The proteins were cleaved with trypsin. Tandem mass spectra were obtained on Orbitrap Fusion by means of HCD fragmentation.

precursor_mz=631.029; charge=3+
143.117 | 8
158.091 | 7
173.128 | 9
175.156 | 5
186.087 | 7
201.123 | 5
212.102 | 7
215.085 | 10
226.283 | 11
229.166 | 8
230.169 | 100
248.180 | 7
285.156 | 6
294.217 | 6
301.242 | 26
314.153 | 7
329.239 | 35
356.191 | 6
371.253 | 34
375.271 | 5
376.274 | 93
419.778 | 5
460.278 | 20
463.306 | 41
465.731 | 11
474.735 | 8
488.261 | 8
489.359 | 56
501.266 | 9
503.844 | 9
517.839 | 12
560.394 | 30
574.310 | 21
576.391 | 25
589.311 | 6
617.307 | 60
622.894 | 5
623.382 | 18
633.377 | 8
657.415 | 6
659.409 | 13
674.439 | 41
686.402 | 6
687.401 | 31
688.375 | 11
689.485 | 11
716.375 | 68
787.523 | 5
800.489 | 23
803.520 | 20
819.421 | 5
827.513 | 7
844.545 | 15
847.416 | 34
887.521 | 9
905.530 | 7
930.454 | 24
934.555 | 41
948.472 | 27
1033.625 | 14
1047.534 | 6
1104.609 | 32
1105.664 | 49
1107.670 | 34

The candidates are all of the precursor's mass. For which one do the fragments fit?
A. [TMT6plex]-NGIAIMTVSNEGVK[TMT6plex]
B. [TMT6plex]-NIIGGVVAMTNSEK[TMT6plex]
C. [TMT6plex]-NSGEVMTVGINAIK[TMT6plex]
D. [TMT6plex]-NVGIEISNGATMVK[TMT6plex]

It's C: [TMT6plex]-NSGEVMTVGINAIK[TMT6plex]. Matched b and y ions: 1 for A, 1 for B, 12 for C and 1 for D.

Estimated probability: 99%
Ion assignments: 230.17 [intact tag]; 285.16 [internal GIN]; 356.19 [internal GINA]; 376.27 [y1]; 488.26 [b3]; 489.36 [y2]; 560.39 [y3]; 589.31 [a4]; 617.31 [b4]; 657.42 [y4-NH3]; 674.44 [y4]; 716.38 [b5]; 787.52 [y5]; 819.42 [a6]; 827.51 [y6-NH3]; 844.55 [y6]; 847.42 [b6]; 930.45 [b7-H2O]; 948.47 [b7]; 1047.53 [b8]